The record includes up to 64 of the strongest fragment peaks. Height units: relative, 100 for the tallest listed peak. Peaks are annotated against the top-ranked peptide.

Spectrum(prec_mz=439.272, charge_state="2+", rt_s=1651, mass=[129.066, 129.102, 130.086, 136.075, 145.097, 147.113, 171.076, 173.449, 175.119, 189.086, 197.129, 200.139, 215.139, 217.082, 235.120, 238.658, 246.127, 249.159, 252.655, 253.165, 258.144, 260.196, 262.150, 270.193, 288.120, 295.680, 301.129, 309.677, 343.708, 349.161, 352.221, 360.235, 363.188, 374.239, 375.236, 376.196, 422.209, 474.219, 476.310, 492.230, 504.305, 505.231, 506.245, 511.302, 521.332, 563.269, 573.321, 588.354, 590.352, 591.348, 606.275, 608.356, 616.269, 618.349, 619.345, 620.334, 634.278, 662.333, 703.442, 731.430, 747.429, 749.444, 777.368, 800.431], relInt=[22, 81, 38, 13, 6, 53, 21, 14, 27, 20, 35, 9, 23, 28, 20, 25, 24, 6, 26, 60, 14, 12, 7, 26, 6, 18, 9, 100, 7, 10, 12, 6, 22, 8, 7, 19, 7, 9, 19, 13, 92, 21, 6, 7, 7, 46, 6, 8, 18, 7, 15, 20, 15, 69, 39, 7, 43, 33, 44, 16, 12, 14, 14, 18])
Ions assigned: 147.113 (y1 +K), 260.196 (y2 +L), 374.239 (y3 +N), 511.302 (y4 +H), 608.356 (y5 +P), 270.193 (b2 +IR), 504.305 (b4 +PH), 252.655 (b4^2), 618.349 (b5 +N), 309.677 (b5^2), 731.430 (b6 +L), 129.102 (y1-H2O), 130.086 (y1-NH3), 747.429 (y6-NH3), 253.165 (b2-NH3), 476.310 (a4), 590.352 (a5), 349.161 (internal PHN)
Peptide call: IRPHNLK (confident)
Mods: none; Intensity explained: 46%; Cleavages seen: 5 of 6; Protein match: Nucleolar GTP-binding protein 2 (GNL2, Q13823); Residues: 125-131; Order not fixed by the main ion series: I1-R2

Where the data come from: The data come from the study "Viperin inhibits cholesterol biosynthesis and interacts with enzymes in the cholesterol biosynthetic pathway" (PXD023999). The biological material was derived from Homo sapiens. Sample details: strain: HEK293T; material: cells; genotype: 3x-FLAG empty vector; treatment: anti-FLAG pull-down; extract: anti-FLAG immunoprecipitation. The proteins were cleaved with trypsin. Instrument = Orbitrap Fusion; fragmentation = HCD.